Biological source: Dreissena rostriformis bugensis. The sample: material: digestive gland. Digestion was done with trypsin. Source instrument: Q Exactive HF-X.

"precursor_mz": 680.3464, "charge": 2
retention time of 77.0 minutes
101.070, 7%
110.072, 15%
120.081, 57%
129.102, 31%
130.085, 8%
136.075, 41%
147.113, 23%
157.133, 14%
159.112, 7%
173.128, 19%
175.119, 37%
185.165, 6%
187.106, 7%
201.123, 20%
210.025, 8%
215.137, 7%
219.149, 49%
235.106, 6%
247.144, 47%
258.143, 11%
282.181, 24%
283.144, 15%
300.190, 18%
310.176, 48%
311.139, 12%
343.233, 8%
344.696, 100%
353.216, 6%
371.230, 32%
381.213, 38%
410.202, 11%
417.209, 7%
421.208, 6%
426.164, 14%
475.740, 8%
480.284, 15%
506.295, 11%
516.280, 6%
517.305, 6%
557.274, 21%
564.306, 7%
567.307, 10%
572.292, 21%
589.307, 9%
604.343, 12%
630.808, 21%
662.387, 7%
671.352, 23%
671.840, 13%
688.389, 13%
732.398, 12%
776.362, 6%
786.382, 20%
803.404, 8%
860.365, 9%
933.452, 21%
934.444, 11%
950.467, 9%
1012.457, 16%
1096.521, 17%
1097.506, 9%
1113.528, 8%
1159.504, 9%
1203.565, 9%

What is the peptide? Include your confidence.
VFYFDVGSNRR (secure)

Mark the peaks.
175.119,y1 +R
589.307,y5
688.389,y6 +V
344.696,y6++
803.404,y7 +D
950.467,y8 +F
475.740,y8++
1113.528,y9 +Y
630.808,y10++ +F
247.144,b2 +VF
410.202,b3 +Y
557.274,b4 +F
572.292,y5-NH3
786.382,y7-NH3
933.452,y8-NH3
1096.521,y9-NH3
1012.457,b9-NH3
219.149,a2
671.352,precursor-H2O++
671.840,precursor-NH3++
283.144,internal FY-CO
311.139,internal FY
426.164,internal YFD
120.081,imm(F)
136.075,imm(Y)